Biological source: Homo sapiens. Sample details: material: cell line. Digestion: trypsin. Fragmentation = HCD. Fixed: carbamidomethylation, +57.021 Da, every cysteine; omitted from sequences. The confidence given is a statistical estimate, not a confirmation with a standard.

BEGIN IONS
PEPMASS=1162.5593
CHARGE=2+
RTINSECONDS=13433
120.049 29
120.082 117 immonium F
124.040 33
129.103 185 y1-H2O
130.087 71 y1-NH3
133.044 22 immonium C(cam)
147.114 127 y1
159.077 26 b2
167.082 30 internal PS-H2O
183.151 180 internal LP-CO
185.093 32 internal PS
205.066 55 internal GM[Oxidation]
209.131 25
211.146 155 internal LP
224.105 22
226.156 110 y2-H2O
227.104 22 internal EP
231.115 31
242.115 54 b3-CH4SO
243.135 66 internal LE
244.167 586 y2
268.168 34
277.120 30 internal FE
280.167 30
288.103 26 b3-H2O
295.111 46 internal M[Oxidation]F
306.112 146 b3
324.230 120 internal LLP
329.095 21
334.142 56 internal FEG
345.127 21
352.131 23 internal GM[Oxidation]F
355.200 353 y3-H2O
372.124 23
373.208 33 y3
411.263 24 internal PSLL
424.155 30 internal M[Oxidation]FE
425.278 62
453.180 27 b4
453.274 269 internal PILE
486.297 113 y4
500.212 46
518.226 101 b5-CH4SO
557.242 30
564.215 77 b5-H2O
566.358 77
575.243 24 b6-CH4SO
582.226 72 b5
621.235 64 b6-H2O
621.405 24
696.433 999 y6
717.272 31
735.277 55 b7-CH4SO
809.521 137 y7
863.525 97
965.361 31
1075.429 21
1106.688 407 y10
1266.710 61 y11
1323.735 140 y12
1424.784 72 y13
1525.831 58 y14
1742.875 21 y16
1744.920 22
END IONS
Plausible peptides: {"TGM[Oxidation]FEGCTTGCPSLLPILEPK": 0.99}
Mods: oxidation on M3
Theoretical neutral mass: 2323.0898 Da
Precursor mass error: +6.1 ppm
Backbone bonds with an ion: 15 of 20
Taxon: Homo sapiens
Precursor neutral mass: 2323.104 Da